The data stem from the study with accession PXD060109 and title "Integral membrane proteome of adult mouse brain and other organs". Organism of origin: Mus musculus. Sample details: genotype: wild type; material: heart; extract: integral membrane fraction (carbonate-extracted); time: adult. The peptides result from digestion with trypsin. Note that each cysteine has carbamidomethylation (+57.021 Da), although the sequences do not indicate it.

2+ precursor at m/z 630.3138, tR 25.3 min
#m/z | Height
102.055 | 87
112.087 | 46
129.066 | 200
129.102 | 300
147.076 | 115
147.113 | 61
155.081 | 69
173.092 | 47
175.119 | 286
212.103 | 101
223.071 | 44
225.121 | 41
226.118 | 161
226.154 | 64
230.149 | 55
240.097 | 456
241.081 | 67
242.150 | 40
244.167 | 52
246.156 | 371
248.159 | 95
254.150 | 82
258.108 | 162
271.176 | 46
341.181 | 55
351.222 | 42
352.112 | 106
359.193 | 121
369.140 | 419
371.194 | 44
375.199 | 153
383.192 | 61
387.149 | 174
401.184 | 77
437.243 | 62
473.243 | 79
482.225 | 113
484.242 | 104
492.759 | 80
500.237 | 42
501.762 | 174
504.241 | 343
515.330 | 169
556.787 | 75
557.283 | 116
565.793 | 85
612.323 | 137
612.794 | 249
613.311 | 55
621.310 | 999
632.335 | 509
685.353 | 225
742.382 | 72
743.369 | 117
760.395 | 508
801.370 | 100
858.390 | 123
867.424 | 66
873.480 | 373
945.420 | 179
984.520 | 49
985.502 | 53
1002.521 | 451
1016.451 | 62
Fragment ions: y1 (175.119), y2 (246.156), y3 (375.199), y4 (504.241), y5 (632.335), y6 (760.395), y7 (873.480), y7²⁺ (437.243), y8 (1002.521), y8²⁺ (501.762), y9²⁺ (565.793), b2 (258.108), b3 (387.149), b4 (500.237), y6-H2O (742.382), y6-NH3 (743.369), y8-NH3 (985.502), y8-H2O²⁺ (492.759), y9-H2O²⁺ (556.787), y9-NH3²⁺ (557.283), b2-H2O (240.097), b2-NH3 (241.081), b3-H2O (369.140), b4-H2O (482.225), b7-H2O (867.424), a1 (102.055), parent-H2O²⁺ (621.310), LQ internal (242.150), QEL internal (371.194), immonium R-NH3 (112.087)
Leading candidate: EQELQKEEAR (99%)
Calculated mass: 1258.6153 Da | Precursor error: -1.8 ppm | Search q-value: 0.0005 | Taxon: Mus musculus | Observed mass: 1258.613 Da